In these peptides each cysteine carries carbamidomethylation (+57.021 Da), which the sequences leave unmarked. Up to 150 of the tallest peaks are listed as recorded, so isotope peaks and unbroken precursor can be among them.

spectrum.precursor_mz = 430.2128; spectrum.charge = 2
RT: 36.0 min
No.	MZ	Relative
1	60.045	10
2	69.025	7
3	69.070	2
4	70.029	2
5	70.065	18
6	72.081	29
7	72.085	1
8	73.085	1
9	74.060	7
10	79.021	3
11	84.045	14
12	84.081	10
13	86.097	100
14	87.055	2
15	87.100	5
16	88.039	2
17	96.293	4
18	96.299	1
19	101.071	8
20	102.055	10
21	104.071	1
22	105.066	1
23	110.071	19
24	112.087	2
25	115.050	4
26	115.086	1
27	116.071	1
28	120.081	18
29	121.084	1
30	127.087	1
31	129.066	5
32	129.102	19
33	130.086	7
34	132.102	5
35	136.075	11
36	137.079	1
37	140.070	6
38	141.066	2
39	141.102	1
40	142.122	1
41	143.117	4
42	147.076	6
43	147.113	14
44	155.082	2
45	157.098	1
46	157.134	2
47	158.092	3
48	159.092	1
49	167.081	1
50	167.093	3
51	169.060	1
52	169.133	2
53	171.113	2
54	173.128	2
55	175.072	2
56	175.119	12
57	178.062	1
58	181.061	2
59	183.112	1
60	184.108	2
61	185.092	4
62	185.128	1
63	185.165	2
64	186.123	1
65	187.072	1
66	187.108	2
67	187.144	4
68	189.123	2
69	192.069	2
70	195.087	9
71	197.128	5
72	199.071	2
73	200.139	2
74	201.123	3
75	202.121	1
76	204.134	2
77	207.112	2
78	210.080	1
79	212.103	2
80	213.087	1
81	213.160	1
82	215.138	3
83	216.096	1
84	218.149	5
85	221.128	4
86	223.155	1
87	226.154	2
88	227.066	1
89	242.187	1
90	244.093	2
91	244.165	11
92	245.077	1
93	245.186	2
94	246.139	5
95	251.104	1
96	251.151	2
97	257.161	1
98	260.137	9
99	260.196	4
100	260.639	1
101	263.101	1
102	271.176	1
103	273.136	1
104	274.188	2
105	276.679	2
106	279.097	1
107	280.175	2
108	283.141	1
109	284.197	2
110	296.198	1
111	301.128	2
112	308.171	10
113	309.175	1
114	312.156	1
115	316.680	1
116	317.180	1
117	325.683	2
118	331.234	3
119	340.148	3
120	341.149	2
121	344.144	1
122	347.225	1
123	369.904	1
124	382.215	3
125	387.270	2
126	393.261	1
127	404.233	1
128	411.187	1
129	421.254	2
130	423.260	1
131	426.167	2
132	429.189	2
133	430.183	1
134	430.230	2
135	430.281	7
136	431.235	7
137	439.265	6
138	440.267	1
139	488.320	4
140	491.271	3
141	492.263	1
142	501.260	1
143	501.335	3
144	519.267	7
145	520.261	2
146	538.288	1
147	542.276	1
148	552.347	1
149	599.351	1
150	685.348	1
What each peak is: y1 +K = 147.113, y2 +L = 260.196, y3 +Y = 423.260, y4 +D = 538.288, y5 +F = 685.348, b2 +SS = 175.072, y1-18 = 129.102, y1-17 = 130.086, y2-18 = 242.187, a1 = 60.045, a2 = 147.076, FDY internal = 426.167, immonium K-17 = 84.081, immonium L/I = 86.097, immonium D = 88.039, immonium F = 120.081, immonium Y = 136.075, immonium L/I 13C = 87.100, immonium F 13C = 121.084, immonium Y 13C = 137.079
Top candidate: SSFDYLK (prob. 95%)
PTMs: none; Formula: C40H58N8O13; Monoisotopic mass: 858.4123 Da; Mass error: -1.5 ppm; Share of listed intensity explained: 34%; Protein's organism: Escherichia coli; Residues whose order the peaks leave open: none

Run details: In terms of species, the sample is from Escherichia coli. The sample was digested using trypsin. Mass spectrometer: Q Exactive. Fragmentation method: HCD.